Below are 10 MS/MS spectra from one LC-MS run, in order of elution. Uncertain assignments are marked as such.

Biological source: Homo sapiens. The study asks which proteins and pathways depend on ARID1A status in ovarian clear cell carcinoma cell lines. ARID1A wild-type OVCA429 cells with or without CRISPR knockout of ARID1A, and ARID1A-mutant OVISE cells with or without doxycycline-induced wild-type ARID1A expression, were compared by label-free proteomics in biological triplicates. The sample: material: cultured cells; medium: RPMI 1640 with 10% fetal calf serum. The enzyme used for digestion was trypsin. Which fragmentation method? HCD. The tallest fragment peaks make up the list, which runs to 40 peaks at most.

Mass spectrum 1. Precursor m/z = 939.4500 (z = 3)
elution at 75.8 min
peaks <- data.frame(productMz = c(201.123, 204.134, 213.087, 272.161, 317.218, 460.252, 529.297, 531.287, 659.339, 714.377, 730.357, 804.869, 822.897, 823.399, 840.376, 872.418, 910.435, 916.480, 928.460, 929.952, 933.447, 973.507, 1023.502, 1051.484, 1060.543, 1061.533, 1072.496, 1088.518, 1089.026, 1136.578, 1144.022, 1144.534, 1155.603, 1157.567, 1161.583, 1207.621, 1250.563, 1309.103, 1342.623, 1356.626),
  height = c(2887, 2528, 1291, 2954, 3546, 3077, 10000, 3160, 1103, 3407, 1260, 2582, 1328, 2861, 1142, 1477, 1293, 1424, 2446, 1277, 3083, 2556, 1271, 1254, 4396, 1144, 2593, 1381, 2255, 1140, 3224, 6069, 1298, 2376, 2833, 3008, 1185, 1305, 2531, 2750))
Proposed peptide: SIAAC[Carbamidomethyl]HNVGLLAHDGQVNEDGQPDLGK isolated at M+1
Posterior probability: 0.90
Marked peaks: 529.297 is y5 | 317.218 is y3 | 714.377 is y7 | 1144.022 is b22++ | 933.447 is parent-NH3+++ | 1207.621 is b12 | 272.161 is b3 | 201.123 is b2 | 823.399 is b16++ isotope | 1356.626 is y13 | 1072.496 is y10 | 804.869 is y15++ | 204.134 is y2 | 1089.026 is y21++ isotope | 872.418 is b17++ | 1088.518 is y21++ | 822.897 is b16++ | 910.435 is b9 | 213.087 is internal-PD | 1023.502 is b10 | 730.357 is b14++ | 1051.484 is b20++ | 840.376 is y16++ | 1136.578 is b11

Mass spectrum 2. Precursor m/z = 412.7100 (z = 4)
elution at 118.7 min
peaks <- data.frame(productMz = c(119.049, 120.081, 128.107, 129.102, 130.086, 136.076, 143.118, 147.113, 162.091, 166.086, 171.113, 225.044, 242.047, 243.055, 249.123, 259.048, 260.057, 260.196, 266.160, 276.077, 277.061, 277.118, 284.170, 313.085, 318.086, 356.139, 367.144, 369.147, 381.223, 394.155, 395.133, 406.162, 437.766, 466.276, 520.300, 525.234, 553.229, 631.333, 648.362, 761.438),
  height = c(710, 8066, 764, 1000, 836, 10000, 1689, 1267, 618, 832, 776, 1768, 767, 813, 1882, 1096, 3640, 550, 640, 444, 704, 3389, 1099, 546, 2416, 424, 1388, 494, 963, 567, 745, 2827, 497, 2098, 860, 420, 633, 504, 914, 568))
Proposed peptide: FEEFYGLLQHVHK isolated at M+1
Posterior probability: 0.90
Marked peaks: 136.076 is immonium Y | 120.081 is immonium F | 277.118 is b2 | 406.162 is b3 | 466.276 is y8++ | 249.123 is a2 | 143.118 is internal-GL-CO | 147.113 is y1 | 284.170 is y2 | 129.102 is y1-H2O | 381.223 is y6++ | 648.362 is y5 | 520.300 is y4 | 130.086 is y1-NH3 | 171.113 is internal-GL | 266.160 is y2-H2O | 553.229 is b4 | 761.438 is y6 | 631.333 is y5-NH3 | 437.766 is y7++ | 525.234 is a4

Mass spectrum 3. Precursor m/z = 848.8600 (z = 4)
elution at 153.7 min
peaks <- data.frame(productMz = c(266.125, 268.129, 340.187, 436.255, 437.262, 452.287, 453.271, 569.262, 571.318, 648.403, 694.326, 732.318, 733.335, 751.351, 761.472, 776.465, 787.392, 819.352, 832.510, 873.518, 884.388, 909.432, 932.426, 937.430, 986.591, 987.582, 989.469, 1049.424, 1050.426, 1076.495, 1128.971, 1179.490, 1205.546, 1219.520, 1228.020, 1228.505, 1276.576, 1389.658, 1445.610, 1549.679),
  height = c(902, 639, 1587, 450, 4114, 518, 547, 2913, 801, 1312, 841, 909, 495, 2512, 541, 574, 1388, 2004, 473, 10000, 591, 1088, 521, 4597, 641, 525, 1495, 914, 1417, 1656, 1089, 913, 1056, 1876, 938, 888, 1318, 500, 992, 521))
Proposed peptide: HQLWEGWPTSATDDSMC[Carbamidomethyl]LAESGLSYPC[Carbamidomethyl]HR isolated at M+1
Posterior probability: 0.90
Marked peaks: 937.430 is b7 | 569.262 is y4 | 751.351 is b6 | 819.352 is y6 | 1219.520 is y22-NH3++ | 1076.495 is y9 | 989.469 is y8 | 1276.576 is y11 | 1128.971 is y20++ | 909.432 is a7 | 1205.546 is y10 | 1228.020 is y22++ | 1179.490 is y21++ | 732.318 is y5 | 266.125 is b2 | 694.326 is b5 | 884.388 is y15++ | 932.426 is y7 | 1549.679 is y13 | 1389.658 is y12 | 733.335 is b6-H2O

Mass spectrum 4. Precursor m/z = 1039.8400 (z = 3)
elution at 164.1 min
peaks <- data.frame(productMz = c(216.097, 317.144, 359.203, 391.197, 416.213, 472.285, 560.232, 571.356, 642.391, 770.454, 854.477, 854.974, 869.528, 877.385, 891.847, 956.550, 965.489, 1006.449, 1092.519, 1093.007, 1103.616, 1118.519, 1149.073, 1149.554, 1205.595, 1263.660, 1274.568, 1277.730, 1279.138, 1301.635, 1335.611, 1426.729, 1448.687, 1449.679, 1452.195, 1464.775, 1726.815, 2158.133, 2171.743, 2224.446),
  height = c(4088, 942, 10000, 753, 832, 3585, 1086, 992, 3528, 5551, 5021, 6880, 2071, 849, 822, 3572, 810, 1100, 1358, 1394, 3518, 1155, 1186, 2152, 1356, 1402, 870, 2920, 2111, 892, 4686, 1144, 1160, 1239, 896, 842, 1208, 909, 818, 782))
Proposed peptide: TNTNEFLIDVDKGENYC[Carbamidomethyl]FSVQAVIPSR isolated at M+1
Posterior probability: 0.90
Marked peaks: 359.203 is y3 | 770.454 is y7 | 216.097 is b2 | 472.285 is y4 | 956.550 is y9 | 642.391 is y6 | 1103.616 is y10 | 1279.138 is y22++ | 869.528 is y8 | 1263.660 is y11 | 1092.519 is y19++ | 1205.595 is y21++ | 1726.815 is y15 | 1149.073 is y20++ | 560.232 is b5 | 571.356 is y5 | 317.144 is b3

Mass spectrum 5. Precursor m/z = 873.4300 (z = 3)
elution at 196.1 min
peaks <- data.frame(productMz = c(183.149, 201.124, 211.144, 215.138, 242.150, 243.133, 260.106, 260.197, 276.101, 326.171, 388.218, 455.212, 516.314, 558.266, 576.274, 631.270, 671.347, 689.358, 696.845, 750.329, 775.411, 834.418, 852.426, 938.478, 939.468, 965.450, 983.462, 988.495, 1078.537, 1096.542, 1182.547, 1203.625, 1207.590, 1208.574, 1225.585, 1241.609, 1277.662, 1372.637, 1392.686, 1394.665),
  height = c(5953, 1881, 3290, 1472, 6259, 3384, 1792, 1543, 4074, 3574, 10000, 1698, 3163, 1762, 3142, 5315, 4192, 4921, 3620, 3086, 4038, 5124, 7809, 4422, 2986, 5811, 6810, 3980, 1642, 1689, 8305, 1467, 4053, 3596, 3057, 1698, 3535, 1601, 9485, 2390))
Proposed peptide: [Acetyl]-KGFEVIYMSEPIDEYC[Carbamidomethyl]VQQLK
Posterior probability: 0.90
Marked peaks: 1392.686 is y11 | 1182.547 is y9 | 938.478 is y7 | 775.411 is y6 | 696.845 is y11++ | 1208.574 is b10-H2O | 326.171 is internal-PID | 516.314 is y4 | 455.212 is internal-EPID | 260.197 is y2

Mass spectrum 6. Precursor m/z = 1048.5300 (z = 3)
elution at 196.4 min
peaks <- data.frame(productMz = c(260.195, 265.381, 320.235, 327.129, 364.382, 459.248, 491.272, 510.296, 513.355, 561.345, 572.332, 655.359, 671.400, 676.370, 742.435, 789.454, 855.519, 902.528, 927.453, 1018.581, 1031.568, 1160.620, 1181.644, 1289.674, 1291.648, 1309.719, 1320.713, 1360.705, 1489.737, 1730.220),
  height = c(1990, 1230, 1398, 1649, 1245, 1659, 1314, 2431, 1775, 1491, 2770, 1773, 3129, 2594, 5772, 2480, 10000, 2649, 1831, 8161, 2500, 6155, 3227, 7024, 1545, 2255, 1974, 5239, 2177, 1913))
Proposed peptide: LAHHLVALYYQSEEQAEEELLDMAVLK isolated at M+1
Posterior probability: 0.90
Marked peaks: 855.519 is b8 | 1018.581 is b9 | 1289.674 is y11 | 1160.620 is y10 | 742.435 is b7 | 1360.705 is y12 | 1181.644 is b10 | 671.400 is b6 | 572.332 is b5 | 902.528 is y8 | 676.370 is y6 | 1031.568 is y9 | 789.454 is y7 | 1309.719 is b11 | 1489.737 is b26-H2O++ | 260.195 is y2 | 927.453 is b16++ | 655.359 is b11++ | 459.248 is b4 | 1291.648 is b22++ | 561.345 is y5

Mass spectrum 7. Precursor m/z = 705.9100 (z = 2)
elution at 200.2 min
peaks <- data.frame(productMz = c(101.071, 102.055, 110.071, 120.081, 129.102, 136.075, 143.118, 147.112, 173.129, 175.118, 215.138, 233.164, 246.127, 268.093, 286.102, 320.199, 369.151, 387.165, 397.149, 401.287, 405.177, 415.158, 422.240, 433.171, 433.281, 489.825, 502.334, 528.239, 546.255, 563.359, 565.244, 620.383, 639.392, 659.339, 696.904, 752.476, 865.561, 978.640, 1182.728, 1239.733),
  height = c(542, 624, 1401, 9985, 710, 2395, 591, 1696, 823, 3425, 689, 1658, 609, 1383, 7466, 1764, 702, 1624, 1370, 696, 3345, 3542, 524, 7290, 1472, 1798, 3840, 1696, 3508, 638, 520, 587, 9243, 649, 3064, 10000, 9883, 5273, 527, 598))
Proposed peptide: [Acetyl]-EGGFLLLHTLLR
Posterior probability: 0.99
Marked peaks: 752.476 is y6 | 120.081 is immonium F | 865.561 is y7 | 639.392 is y5 | 286.102 is b3 | 433.171 is b4 | 978.640 is y8 | 502.334 is y4 | 415.158 is b4-H2O | 546.255 is b5 | 175.118 is y1 | 405.177 is a4 | 696.904 is parent-H2O++ | 489.825 is y8++ | 528.239 is b5-H2O | 433.281 is y7++ | 110.071 is immonium H | 268.093 is b3-H2O | 401.287 is y3 | 215.138 is internal-TL | 659.339 is b6 | 563.359 is y9++ | 102.055 is immonium E | 620.383 is y11++ | 1182.728 is y10

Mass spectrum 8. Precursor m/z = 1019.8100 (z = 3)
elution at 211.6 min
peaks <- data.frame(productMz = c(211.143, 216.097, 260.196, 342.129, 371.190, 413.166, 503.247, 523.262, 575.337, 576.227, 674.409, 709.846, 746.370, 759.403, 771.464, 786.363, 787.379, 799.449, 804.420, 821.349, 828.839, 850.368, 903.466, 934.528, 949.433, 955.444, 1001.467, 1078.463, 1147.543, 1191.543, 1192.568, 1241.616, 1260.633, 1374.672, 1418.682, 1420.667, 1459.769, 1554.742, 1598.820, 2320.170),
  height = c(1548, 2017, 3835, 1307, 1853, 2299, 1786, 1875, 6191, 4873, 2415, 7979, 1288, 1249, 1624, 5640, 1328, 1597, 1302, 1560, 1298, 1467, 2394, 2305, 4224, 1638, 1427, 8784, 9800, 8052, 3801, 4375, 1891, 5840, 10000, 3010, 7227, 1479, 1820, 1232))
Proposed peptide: YPDEAPLYEIFSQENLEDNDVSDILK isolated at M+1
Posterior probability: 0.80
Not ruled out: YPDEAPLYEIFSQ[Deamidated]ENLEDNDVSDILK 0.05
A deamidated peptide is hard to tell from a heavier isotope of the unmodified one.
Marked peaks (top candidate): 1147.543 is y10 | 1078.463 is b9 | 1191.543 is b10 | 575.337 is y5 | 1374.672 is y12 | 786.363 is b7 | 576.227 is b5 | 949.433 is b8 | 260.196 is y2 | 1192.568 is y20++ | 674.409 is y6 | 903.466 is y8 | 413.166 is internal-PDEA | 216.097 is internal-SQ | 1260.633 is y11 | 503.247 is internal-PLYE | 211.143 is internal-PL | 1001.467 is y9-NH3 | 342.129 is internal-PDE

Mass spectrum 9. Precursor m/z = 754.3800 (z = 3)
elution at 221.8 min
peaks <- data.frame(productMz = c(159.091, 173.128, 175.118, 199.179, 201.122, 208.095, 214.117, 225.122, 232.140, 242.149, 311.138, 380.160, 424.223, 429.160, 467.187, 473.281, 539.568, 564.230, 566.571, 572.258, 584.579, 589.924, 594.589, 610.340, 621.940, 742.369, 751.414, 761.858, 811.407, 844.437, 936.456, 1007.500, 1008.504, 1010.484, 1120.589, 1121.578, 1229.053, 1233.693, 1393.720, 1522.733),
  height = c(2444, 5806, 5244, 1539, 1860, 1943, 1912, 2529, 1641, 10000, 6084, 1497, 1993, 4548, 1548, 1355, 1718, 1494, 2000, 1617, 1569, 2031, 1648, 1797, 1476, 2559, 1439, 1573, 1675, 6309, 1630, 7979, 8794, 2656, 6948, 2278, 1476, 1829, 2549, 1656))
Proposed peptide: LQFSYVEC[Carbamidomethyl]LLYSFHQLGR isolated at M+1
Posterior probability: 0.90
Marked peaks: 242.149 is b2 | 1008.504 is y8 isotope | 1007.500 is y8 | 1120.589 is y9 | 844.437 is y7 | 175.118 is y1 | 225.122 is b2-NH3 | 610.340 is y5 | 811.407 is y13++ | 1522.733 is y12 | 232.140 is y2 | 936.456 is y15++ | 473.281 is y4

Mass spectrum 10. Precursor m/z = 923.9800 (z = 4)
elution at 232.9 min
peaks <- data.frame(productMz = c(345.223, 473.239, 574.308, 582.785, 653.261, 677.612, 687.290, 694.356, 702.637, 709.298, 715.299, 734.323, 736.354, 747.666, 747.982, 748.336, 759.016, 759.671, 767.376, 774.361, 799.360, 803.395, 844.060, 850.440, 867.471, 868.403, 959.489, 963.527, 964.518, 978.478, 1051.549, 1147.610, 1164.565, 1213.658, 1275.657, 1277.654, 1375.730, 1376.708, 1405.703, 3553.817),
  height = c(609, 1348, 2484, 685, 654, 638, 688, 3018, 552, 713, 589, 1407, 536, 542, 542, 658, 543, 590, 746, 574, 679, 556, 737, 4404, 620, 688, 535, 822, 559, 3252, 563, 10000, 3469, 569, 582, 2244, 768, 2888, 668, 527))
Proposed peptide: LIHEQDLEWLQQADVVVAEVTQPSLGVGYELGR isolated at M+1
Posterior probability: 0.90
Marked peaks: 1147.610 is y11 | 850.440 is y8 | 1164.565 is b9 | 978.478 is b8 | 694.356 is y6 | 1376.708 is y13 | 574.308 is y11++ | 1277.654 is b10 | 963.527 is y9 | 767.376 is b12++ | 582.785 is b9++ | 1405.703 is b11 | 345.223 is y3 | 1275.657 is y12 | 736.354 is b6 | 959.489 is b16++